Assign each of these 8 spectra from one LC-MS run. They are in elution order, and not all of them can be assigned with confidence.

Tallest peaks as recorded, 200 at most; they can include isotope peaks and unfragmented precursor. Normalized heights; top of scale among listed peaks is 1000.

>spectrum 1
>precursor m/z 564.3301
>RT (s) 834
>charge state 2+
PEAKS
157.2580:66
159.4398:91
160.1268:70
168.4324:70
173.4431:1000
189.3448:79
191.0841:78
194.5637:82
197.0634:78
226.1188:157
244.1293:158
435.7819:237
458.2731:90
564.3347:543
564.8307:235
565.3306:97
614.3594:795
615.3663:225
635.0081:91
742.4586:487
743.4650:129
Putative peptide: AADKKGVVSPR (90%)
Modified residues: none | Theoretical neutral mass: 1126.6459 Da | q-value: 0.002 | Species: Clostridioides difficile
What each peak is: 458.2731: y4, 614.3594: y6, 742.4586: y7, 435.7819: y8++, 244.1293: int. DK, 615.3663: y6 13C, 743.4650: y7 13C

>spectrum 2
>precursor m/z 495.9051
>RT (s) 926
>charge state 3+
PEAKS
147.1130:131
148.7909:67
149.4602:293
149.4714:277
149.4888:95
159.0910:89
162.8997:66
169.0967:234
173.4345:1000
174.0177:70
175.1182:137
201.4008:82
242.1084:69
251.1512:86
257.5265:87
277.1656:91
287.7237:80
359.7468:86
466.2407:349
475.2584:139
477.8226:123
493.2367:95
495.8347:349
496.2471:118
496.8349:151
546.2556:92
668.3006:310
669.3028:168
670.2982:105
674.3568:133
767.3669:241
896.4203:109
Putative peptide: KGEM[+15.9949]KEVSDGYAR (90%)
Modified residues: oxidation on M4 | Theoretical neutral mass: 1484.6929 Da | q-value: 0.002 | Species: Clostridioides difficile
What each peak is: 175.1182: y1, 466.2407: y4, 668.3006: y6, 767.3669: y7, 169.0967: b2-NH3, 669.3028: y6 13C

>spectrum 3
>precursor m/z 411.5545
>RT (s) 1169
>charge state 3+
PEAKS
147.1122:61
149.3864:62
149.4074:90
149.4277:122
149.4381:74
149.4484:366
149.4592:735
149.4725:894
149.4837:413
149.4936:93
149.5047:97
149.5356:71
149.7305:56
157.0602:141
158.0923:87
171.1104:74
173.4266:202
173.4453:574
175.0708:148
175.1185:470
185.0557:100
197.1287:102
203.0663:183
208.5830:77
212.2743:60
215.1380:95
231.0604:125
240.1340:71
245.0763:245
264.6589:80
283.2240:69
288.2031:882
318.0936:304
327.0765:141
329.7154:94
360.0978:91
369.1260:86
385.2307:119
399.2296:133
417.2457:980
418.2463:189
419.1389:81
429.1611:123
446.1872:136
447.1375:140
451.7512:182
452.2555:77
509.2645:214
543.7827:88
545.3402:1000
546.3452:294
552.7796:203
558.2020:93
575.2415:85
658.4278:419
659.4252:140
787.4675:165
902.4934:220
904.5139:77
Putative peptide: KSDDELKELR (99%)
Modified residues: none | Theoretical neutral mass: 1231.6408 Da | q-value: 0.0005 | Species: Clostridioides difficile
What each peak is: 175.1185: y1, 288.2031: y2, 417.2457: y3, 545.3402: y4, 658.4278: y5, 329.7154: y5++, 787.4675: y6, 902.4934: y7, 451.7512: y7++, 509.2645: y8++, 552.7796: y9++, 446.1872: b4, 158.0923: y1-NH3, 264.6589: y4-NH3++, 385.2307: y6-H2O++, 429.1611: b4-NH3, 558.2020: b5-NH3, 175.0708: int. SD-CO, 185.0557: int. SD-H2O, 203.0663: int. SD, 231.0604: int. DD, 245.0763: int. DE, 318.0936: int. SDD, 447.1375: int. SDDE, 418.2463: y3 13C, 452.2555: y7++ 13C, 546.3452: y4 13C, 659.4252: y5 13C

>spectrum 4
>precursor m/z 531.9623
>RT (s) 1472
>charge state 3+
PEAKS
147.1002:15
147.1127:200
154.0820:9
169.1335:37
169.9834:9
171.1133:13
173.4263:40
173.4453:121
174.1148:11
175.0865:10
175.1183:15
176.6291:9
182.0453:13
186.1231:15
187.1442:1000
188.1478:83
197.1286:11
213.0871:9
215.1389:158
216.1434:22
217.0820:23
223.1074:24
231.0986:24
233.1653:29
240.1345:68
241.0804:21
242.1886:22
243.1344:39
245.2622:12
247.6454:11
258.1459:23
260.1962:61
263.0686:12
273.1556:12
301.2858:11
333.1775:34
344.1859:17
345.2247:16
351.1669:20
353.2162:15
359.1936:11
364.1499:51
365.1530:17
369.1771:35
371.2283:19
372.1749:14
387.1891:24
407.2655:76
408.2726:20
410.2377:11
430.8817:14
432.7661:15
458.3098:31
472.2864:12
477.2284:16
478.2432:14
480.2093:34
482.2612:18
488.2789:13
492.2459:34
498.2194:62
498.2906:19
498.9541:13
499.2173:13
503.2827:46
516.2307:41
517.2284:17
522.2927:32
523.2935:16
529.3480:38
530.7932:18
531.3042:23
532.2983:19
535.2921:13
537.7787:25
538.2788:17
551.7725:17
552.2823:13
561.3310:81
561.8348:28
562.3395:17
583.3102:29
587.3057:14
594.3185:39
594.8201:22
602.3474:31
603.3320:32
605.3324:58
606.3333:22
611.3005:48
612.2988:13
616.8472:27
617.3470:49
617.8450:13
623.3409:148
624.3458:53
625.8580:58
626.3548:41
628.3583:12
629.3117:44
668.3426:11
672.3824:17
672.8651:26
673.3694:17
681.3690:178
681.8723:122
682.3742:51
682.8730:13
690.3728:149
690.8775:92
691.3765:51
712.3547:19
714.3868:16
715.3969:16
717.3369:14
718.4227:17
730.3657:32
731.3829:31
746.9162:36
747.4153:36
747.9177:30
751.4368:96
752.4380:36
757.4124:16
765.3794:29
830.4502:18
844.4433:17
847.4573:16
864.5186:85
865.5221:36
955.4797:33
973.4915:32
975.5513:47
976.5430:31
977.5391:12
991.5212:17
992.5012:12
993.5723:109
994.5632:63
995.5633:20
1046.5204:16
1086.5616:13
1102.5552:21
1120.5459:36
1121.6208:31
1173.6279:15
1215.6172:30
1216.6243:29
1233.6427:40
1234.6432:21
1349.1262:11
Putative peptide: TLEEKELKTDFIK (99%)
Modified residues: none | Theoretical neutral mass: 1592.8661 Da | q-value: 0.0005 | Species: Clostridioides difficile
What each peak is: 147.1127: y1, 260.1962: y2, 407.2655: y3, 522.2927: y4, 623.3409: y5, 751.4368: y6, 864.5186: y7, 432.7661: y7++, 993.5723: y8, 561.3310: y9++, 625.8580: y10++, 690.3728: y11++, 746.9162: y12++, 215.1389: b2, 344.1859: b3, 730.3657: b6, 594.3185: b10++, 242.1886: y2-H2O, 605.3324: y5-H2O, 975.5513: y8-H2O, 488.2789: y8-H2O++, 616.8472: y10-H2O++, 617.3470: y10-NH3++, 681.3690: y11-H2O++, 197.1286: b2-H2O, 583.3102: b5-H2O, 712.3547: b6-H2O, 187.1442: a2, 217.0820: int. TD, 240.1345: int. EK-H2O, 243.1344: int. LE, 258.1459: int. EK, 353.2162: int. KEL-H2O, 364.1499: int. TDF, 369.1771: int. EEK-H2O, 371.2283: int. KEL, 372.1749: int. LEE, 387.1891: int. EEK, 492.2459: int. KTDF, 516.2307: int. EEKE, 188.1478: a2 13C, 216.1434: b2 13C, 365.1530: int. TDF 13C, 408.2726: y3 13C, 523.2935: y4 13C, 561.8348: y9++ 13C, 562.3395: y9++ 13C2, 594.8201: b10++ 13C, 606.3333: y5-H2O 13C, 617.8450: y10-NH3++ 13C, 624.3458: y5 13C, 626.3548: y10++ 13C, 681.8723: y11-H2O++ 13C, 682.3742: y11-H2O++ 13C2, 682.8730: y11-H2O++ 13C3, 690.8775: y11++ 13C, 691.3765: y11++ 13C2, 747.4153: y12++ 13C, 747.9177: y12++ 13C2, 752.4380: y6 13C, 865.5221: y7 13C
Probable second peptide in the scan: YSGKISEVEVGIGEK, charge 3, m/z 532.28; its peaks: 333.1775: y3, 503.2827: y5, 602.3474: y6, 765.3794: b7

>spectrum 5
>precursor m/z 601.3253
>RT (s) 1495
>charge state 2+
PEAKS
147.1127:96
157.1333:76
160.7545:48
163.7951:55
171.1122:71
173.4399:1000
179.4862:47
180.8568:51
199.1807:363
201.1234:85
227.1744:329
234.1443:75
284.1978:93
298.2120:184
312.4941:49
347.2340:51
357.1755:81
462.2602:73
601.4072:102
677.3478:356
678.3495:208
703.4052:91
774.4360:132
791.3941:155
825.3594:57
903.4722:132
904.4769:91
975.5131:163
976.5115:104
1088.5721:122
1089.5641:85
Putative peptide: IGQEALQDISK (99%)
Modified residues: none | Theoretical neutral mass: 1200.6350 Da | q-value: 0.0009 | Species: Clostridioides difficile
What each peak is: 147.1127: y1, 234.1443: y2, 347.2340: y3, 462.2602: y4, 703.4052: y6, 774.4360: y7, 903.4722: y8, 1088.5721: y10, 171.1122: b2, 357.1755: int. LQD, 904.4769: y8 13C

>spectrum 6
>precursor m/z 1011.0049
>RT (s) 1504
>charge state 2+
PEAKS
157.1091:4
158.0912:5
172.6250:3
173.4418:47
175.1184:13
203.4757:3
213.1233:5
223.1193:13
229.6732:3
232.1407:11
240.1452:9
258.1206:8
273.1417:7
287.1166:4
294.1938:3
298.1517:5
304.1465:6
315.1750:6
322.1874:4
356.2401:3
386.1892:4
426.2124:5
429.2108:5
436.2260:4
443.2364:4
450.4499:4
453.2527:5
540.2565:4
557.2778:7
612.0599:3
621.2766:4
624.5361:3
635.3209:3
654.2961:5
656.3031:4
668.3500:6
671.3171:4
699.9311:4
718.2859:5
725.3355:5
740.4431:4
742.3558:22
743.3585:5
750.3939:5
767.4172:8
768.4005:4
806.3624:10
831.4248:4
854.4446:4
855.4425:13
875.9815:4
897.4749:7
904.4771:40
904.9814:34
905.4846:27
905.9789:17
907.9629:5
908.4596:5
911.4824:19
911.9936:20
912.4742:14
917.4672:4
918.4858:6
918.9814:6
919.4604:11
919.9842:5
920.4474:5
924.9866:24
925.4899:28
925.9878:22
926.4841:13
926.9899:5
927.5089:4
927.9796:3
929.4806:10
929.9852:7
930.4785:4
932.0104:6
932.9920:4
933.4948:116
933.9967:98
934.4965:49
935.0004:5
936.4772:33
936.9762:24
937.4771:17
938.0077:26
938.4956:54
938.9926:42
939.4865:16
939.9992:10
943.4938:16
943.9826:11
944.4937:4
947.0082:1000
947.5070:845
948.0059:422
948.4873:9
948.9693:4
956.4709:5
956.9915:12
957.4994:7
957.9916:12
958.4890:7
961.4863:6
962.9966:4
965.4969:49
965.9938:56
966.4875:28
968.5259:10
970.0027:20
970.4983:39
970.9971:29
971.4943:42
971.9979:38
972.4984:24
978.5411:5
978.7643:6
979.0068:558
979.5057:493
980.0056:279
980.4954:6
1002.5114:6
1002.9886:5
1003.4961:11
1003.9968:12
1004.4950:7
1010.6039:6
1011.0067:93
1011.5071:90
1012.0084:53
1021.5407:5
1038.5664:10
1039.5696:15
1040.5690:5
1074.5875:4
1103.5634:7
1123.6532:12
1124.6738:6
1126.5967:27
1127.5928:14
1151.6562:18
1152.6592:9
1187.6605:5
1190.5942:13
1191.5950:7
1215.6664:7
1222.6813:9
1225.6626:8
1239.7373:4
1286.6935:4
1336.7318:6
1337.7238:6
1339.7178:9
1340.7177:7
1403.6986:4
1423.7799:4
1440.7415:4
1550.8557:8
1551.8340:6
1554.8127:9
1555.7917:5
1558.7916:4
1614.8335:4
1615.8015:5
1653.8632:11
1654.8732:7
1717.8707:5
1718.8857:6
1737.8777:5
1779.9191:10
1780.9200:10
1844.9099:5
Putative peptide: M[+15.9949]RVNTNVSALIANNQM[+15.9949]GR (60%); else anything else (40%)
What each peak is: 175.1184: y1, 232.1407: y2, 621.2766: y5, 806.3624: y7, 1103.5634: y10, 1190.5942: y11, 1403.6986: y13, 1717.8707: y16, 304.1465: b2, 831.4248: b7, 1215.6664: b11, 1286.6935: b12, 157.1091: y1-H2O, 158.0912: y1-NH3, 315.1750: y3-CH4SO, 443.2364: y4-CH4SO, 557.2778: y5-CH4SO, 671.3171: y6-CH4SO, 718.2859: y6-NH3, 742.3558: y7-CH4SO, 855.4425: y8-CH4SO, 968.5259: y9-CH4SO, 1039.5696: y10-CH4SO, 1126.5967: y11-CH4SO, 1225.6626: y12-CH4SO, 1653.8632: y16-CH4SO, 240.1452: b2-CH4SO, 287.1166: b2-NH3, 386.1892: b3-NH3, 668.3500: b6-CH4SO, 767.4172: b7-CH4SO, 854.4446: b8-CH4SO, 925.4899: b9-CH4SO, 1038.5664: b10-CH4SO, 1151.6562: b11-CH4SO, 1336.7318: b13-CH4SO, 1187.6605: a11, 979.0068: precursor-CH4SO++, 1011.0067: precursor++, 743.3585: y7-CH4SO 13C, 979.5057: precursor-CH4SO++ 13C, 980.0056: precursor-CH4SO++ 13C2, 1011.5071: precursor++ 13C, 1012.0084: precursor++ 13C2, 1040.5690: y10-CH4SO 13C, 1127.5928: y11-CH4SO 13C, 1152.6592: b11-CH4SO 13C, 1191.5950: y11 13C, 1337.7238: b13-CH4SO 13C, 1654.8732: y16-CH4SO 13C, 1718.8857: y16 13C

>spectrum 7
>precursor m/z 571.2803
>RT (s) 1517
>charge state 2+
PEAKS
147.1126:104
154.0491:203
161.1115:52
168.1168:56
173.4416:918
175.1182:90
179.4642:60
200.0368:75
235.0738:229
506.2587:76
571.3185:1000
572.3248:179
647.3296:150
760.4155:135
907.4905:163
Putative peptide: SM[+15.9949]FLANDSIK (90%)
Modified residues: oxidation on M2 | Theoretical neutral mass: 1140.5485 Da | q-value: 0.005 | Species: Clostridioides difficile
What each peak is: 147.1126: y1, 647.3296: y6, 760.4155: y7, 907.4905: y8, 235.0738: b2

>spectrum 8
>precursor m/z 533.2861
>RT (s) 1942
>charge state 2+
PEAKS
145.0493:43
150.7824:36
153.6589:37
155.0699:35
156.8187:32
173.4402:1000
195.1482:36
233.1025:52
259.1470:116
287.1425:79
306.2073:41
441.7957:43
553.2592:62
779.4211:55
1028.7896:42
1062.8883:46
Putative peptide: [+42.0106]-MLLIYNEK (90%)
Modified residues: acetylation on the N-terminus | Theoretical neutral mass: 1064.5576 Da | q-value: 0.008 | Species: Clostridioides difficile
What each peak is: 553.2592: y4, 779.4211: y6, 287.1425: b2, 259.1470: a2

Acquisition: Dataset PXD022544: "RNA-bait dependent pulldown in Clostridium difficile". The specimen is from Clostridioides difficile 630. RNA-binding proteins of Clostridium difficile strain 630 were captured from cell lysate with biotinylated bait RNAs on streptavidin beads and identified by mass spectrometry. Experimental condition: strain: 630; material: cell lysate; extract: RNA-bait pull-down eluate (streptavidin beads). The sample was digested using trypsin. Recorded with HCD fragmentation (instrument: Orbitrap Fusion).